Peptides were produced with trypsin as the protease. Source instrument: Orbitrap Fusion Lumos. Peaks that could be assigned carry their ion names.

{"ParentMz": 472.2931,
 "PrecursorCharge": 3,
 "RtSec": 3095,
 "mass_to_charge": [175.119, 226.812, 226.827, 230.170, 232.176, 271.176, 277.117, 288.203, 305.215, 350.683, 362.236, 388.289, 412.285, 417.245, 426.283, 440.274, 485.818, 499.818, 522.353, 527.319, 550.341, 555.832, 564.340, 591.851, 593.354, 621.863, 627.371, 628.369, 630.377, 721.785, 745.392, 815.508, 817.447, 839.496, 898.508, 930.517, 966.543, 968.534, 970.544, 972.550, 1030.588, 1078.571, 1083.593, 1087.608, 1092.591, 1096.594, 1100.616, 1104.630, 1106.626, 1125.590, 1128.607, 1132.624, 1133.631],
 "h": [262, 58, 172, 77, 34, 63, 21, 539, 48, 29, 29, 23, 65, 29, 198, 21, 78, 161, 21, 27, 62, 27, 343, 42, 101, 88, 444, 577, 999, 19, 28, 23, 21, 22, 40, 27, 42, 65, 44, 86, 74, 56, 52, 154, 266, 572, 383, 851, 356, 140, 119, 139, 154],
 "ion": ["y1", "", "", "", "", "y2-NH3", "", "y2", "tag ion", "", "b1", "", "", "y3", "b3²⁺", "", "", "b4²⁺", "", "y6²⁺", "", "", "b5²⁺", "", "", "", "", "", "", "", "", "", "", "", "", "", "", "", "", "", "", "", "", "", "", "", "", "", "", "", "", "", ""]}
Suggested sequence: (tmtpro)-GGK(tmtpro)FELR
ID confidence: very likely
Chemical formula: C52[13C]14H109N13[15N]4O16
Error: -1.0 ppm
Intensity explained: 20%
Bond coverage: 5 of 6
Observed mass: 1413.857 Da
Residues whose order the peaks leave open: G2-K3